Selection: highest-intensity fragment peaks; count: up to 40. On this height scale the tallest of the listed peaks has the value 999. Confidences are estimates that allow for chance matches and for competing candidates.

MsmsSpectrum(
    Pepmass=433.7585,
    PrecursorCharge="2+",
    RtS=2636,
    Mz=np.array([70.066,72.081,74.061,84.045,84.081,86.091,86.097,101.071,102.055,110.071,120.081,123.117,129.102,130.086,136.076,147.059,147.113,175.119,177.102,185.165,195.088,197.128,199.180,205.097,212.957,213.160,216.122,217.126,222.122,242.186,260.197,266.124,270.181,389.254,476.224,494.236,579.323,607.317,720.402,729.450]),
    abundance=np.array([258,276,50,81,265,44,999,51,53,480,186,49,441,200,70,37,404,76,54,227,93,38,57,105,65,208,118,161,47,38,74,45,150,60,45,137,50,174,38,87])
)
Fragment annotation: imm K-NH3 at 84.081; imm L/I at 86.097; imm H at 110.071; y1-H2O+ at 129.102; y1-NH3+ at 130.086; y1+ at 147.113; b2+ at 195.088; y2-H2O+ at 242.186; y2+ at 260.197; b3+ at 266.124; b5-H2O+ at 476.224; b5+ at 494.236; a6+ at 579.323; b6+ at 607.317; b7+ at 720.402; y7+ at 729.450
Best match: HGALDLLK
Reliability: 99%
Lower-ranked matches: none
PTMs: none; Elemental formula: C39H67N11O11; Monoisotopic mass: 865.5022 Da; Error: +0.3 ppm; Intensity explained: 59%; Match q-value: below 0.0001

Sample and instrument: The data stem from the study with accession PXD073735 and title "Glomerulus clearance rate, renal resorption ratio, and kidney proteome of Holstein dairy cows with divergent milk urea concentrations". Source organism: Bos taurus. Digestion protease: trypsin. The experiment used Q Exactive HF as its mass spectrometer.